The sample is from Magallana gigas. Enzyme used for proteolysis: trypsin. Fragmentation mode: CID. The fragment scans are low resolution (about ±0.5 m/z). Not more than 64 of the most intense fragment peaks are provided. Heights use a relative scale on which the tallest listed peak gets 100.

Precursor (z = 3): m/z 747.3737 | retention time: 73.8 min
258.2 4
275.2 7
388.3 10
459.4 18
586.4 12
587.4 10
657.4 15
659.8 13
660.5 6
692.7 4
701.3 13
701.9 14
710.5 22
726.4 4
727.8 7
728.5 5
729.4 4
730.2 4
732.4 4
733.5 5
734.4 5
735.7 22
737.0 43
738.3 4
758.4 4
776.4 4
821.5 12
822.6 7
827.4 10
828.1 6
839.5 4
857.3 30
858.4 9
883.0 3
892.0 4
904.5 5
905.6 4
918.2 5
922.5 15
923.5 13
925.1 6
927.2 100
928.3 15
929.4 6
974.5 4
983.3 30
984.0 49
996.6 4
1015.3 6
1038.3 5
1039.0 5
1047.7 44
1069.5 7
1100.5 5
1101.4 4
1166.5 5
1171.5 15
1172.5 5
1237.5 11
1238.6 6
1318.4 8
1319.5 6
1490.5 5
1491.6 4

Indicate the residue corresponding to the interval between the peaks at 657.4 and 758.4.
For a gap of 101.0, the match is threonine (T), with residue mass 101.0.

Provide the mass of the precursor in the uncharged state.
From (m/z − 1.00728) × 3 we get 2239.099 Da.

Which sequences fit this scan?
1) PGGGMSGITVAGDAFTAYQALQK: almost certain, 99%

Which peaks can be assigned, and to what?
258.2 y2-NH3+, 275.2 y2+, 388.3 y3+, 459.4 y4+, 586.4 b14++, 657.4 b8+, 659.8 b15++, 692.7 y13++, 701.3 b16-H2O++, 710.5 b16++, 732.4 y6-H2O+, 737.0 b17-H2O++, 758.4 b9+, 821.5 y7+, 822.6 y7+ M+1, 827.4 b18++, 839.5 b10-H2O+, 857.3 b10+, 858.4 b10+ M+1, 904.5 y8-H2O+, 922.5 y8+, 927.2 b20++, 974.5 b21-H2O++, 984.0 b21++, 1015.3 y20++, 1047.7 b22++, 1069.5 y9+, 1100.5 b13+, 1171.5 b14+, 1172.5 b14+ M+1

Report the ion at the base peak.
The ion at m/z 927.2 is b20++, corresponding to the first 20 residues (PGGGMSGITVAGDAFTAYQA), charge 2+.

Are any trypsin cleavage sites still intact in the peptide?
No, none.

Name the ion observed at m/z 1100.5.
That's b13+ at m/z 1100.5, in other words the first 13 residues (PGGGMSGITVAGD), charge 1+.